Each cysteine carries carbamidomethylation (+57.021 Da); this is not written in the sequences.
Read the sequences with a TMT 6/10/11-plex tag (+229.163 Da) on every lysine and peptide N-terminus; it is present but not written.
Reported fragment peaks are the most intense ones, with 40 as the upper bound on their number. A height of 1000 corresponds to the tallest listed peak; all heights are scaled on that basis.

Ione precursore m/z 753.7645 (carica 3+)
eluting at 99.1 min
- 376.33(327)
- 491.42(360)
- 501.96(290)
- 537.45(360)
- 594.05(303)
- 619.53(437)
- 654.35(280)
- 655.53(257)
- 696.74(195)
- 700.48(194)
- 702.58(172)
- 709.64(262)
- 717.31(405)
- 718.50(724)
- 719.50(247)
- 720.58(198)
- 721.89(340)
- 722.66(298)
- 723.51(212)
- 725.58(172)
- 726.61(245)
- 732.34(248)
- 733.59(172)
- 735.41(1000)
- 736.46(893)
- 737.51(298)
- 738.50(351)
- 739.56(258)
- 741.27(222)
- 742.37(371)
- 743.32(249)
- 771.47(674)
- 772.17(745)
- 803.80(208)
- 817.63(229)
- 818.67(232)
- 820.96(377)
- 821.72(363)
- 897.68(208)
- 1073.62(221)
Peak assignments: y1 (376.33), y2 (491.42), b8²⁺ (501.96), b9²⁺ (537.45), y8²⁺ or b10²⁺ (594.05), y3 (619.53), y4-H2O (700.48), y4 (718.50), y4 M+1 (719.50), b12²⁺ or y11²⁺ (721.89), b13²⁺ (771.47), y5 (817.63), b6 (818.67), b14²⁺ (820.96), y7 or b9 (1073.62)
Assignment: TGMLADLAALQQVVQDK
Probability: 0.99
Also possible: none close
Molecular formula: C93[13C]8H173N23[15N]2O30S | Theoretical neutral mass: 2258.2710 Da | Error: +0.3 ppm | Intensity explained: 39% | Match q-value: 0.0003 | Taxon: Synechococcus elongatus | Observed mass: 2258.272 Da

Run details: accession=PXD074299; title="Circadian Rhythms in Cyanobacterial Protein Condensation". The sample was obtained from Synechococcus elongatus PCC 7942 = FACHB-805. Conditions of this sample: strain: PCC 7942; time: dawn; extract: insoluble pellet fraction. Protease used: trypsin. Instrument and fragmentation method: Orbitrap Fusion Lumos, CID. MS2 resolution: low (0.5 m/z tolerance).